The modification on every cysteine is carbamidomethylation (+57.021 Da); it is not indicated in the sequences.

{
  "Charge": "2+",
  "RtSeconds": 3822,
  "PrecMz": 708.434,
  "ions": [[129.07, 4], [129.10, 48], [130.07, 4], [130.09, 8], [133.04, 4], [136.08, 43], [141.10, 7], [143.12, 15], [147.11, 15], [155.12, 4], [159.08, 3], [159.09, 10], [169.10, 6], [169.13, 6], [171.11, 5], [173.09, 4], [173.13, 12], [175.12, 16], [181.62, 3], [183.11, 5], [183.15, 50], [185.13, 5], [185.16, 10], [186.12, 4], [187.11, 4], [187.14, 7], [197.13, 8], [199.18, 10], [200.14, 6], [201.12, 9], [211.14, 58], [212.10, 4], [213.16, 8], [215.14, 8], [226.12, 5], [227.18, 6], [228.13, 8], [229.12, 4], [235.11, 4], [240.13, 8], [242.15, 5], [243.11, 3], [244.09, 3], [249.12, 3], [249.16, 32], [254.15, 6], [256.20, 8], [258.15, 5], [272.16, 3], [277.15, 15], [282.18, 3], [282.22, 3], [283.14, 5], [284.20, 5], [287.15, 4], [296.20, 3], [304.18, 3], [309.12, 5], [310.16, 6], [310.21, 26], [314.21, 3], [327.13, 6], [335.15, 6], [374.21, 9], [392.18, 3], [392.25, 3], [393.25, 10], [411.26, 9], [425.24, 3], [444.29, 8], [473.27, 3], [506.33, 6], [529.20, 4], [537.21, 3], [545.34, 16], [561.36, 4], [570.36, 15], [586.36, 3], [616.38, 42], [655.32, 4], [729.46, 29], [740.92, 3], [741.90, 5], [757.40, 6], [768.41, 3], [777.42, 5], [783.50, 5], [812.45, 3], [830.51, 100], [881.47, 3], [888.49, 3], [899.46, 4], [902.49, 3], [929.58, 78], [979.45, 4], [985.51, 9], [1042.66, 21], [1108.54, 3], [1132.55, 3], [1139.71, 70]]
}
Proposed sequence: IYPLVTIATGVIR
Match confidence: 99%
Alternative assignments: none
Modifications: none; Explained intensity: 67%; Bonds covered: 9 of 12; Source protein: Nucleolar complex protein 2 (Noc2, Q9VIF0); Neutral mass: 1414.853 Da
Annotated peaks:
- imm Y, 136.08
- TG internal, 159.08
- AT internal, 173.09
- VT-28 internal, 173.13
- y1, 175.12
- VT-18 internal, 183.11
- PL-28 internal, 183.15
- IA internal, 185.13
- LV-28 internal, 185.16
- TI-28 internal, 187.14
- TI-18 internal, 197.13
- VT internal, 201.12
- PL internal, 211.14
- LV internal, 213.16
- TI internal, 215.14
- TGV-18 internal, 240.13
- a2, 249.16
- TGV internal, 258.15
- b2, 277.15
- LVT-18 internal, 296.20
- PLV internal, 310.21
- LVT internal, 314.21
- b3, 374.21
- PLVT internal, 411.26
- y4, 444.29
- YPLV internal, 473.27
- y5, 545.34
- y11-18^2+, 561.36
- y11^2+, 570.36
- b5, 586.36
- y6, 616.38
- y7, 729.46
- y8, 830.51
- y9, 929.58
- y10, 1042.66
- y11, 1139.71

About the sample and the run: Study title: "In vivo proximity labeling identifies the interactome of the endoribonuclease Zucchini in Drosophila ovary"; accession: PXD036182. Organism of origin: Drosophila melanogaster. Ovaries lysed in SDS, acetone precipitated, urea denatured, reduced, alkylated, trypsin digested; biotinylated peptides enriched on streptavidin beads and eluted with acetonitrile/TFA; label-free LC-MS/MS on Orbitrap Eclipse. The digest was prepared with trypsin. Acquisition: HCD on Orbitrap Eclipse.